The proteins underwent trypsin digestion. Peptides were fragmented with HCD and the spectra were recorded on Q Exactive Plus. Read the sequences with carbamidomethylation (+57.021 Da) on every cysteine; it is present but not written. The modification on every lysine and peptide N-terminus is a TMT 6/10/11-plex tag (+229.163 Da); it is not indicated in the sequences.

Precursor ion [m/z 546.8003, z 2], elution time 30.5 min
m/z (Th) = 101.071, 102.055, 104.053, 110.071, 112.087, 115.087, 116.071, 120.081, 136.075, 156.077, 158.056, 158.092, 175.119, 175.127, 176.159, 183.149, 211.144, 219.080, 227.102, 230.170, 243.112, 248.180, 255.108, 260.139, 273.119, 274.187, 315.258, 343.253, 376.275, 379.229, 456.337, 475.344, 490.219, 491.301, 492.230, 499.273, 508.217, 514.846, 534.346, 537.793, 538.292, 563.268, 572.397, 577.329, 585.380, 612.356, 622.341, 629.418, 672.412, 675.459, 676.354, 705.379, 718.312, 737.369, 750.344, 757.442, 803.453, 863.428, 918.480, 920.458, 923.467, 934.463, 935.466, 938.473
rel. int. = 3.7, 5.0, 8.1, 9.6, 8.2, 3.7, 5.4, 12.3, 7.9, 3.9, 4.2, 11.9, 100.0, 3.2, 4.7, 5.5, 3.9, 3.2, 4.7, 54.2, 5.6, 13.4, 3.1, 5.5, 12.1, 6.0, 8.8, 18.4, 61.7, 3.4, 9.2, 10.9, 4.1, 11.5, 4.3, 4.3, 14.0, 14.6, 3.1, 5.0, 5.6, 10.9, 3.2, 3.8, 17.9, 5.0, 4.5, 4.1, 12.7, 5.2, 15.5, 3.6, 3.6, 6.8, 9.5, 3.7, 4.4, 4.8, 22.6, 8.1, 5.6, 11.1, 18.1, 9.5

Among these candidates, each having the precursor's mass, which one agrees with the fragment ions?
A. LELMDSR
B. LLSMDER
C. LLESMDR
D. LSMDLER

Select C (LLESMDR). Matched ions (b and y): 6 for A, 5 for B, 9 for C and 5 for D.

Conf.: 98%
Identified fragments: 102.055 E immonium; 104.053 M immonium; 112.087 R-NH3 immonium; 158.092 y1-NH3; 175.119 y1; 230.170 intact tag; 273.119 y2-NH3; 315.258 a1; 343.253 b1; 456.337 b2; 508.217 y4; 537.793 precursor-H2O++; 538.292 precursor-H2O++ isotope; 585.380 b3; 672.412 b4; 750.344 y6; 803.453 b5; 918.480 b6